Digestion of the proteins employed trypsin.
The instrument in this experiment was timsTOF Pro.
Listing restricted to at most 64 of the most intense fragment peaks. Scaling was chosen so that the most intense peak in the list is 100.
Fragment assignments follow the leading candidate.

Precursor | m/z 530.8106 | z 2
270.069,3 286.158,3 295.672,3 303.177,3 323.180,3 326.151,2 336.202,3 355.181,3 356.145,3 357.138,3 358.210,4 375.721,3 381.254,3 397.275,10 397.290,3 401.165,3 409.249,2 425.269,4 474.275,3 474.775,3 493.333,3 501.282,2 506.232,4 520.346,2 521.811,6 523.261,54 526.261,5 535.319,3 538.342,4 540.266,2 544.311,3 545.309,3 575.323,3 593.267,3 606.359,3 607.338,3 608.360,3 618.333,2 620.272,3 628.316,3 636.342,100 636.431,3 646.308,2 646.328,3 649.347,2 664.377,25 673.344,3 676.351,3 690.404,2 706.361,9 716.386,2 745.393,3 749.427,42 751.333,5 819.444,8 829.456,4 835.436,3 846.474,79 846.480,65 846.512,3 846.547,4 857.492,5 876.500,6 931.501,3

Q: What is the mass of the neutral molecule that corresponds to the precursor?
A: That works out to 1059.607 Da: (m/z − 1.00728) × 2.

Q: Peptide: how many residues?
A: Length: 9 residues.

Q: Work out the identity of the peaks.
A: 303.18: y2, 425.27: b4, 474.28: y8²⁺, 474.78: y8²⁺ isotope, 506.23: y4-NH3, 520.35: b5-H2O, 521.81: precursor-H2O²⁺, 523.26: y4, 544.31: internal-PLLGY, 636.34: y5, 749.43: y6, 829.46: y7-NH3, 846.48: y7

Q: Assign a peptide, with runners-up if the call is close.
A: {"LTPLLGYQR": "99%"}

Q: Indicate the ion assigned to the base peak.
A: The ion observed at m/z 636.342 is y5. It represents the last 5 residues (LGYQR), charge 1+.